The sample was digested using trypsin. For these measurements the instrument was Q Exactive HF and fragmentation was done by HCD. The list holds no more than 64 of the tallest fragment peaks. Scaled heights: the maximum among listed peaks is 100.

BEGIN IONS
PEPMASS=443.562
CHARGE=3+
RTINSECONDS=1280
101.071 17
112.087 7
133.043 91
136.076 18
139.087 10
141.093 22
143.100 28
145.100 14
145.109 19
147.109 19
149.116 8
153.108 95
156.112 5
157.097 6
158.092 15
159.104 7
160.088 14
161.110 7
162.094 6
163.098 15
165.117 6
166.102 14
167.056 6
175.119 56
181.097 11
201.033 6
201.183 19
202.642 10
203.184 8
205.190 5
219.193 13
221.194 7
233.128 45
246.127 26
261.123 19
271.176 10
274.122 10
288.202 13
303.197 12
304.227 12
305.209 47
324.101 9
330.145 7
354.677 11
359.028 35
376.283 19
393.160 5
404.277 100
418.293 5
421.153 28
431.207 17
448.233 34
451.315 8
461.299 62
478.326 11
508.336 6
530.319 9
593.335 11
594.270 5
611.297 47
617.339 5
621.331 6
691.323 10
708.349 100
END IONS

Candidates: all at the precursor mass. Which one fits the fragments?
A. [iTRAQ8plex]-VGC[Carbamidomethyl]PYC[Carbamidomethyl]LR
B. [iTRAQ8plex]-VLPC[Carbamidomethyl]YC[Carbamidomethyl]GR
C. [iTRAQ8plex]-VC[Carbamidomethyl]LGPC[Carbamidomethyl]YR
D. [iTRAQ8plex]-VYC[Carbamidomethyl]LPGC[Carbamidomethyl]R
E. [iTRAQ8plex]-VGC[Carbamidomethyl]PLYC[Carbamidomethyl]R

Pick A, [iTRAQ8plex]-VGC[Carbamidomethyl]PYC[Carbamidomethyl]LR. Series b and y, matched ions: 9 for A, 2 for B, 2 for C, 2 for D and 7 for E.

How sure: confident, 99%
Assigned peaks: Imm-R-17 112.087, Imm-C(cam) 133.043, Imm-Y 136.076, y1-17 158.092, y1 175.119, int(PY-28) 233.128, int(C[Carbamidomethyl]L-28) 246.127, int(PY) 261.123, y2-17 271.176, int(C[Carbamidomethyl]L) 274.122, y2 288.202, cleaved tag 305.209, int(YC[Carbamidomethyl]) 324.101, y5^2 354.677, a1 376.283, b1 404.277, int(C[Carbamidomethyl]PY) 421.153, y3-17 431.207, y3 448.233, b2 461.299, a3 593.335, y4-17 594.270, y4 611.297, b3 621.331, y5-17 691.323, y5 708.349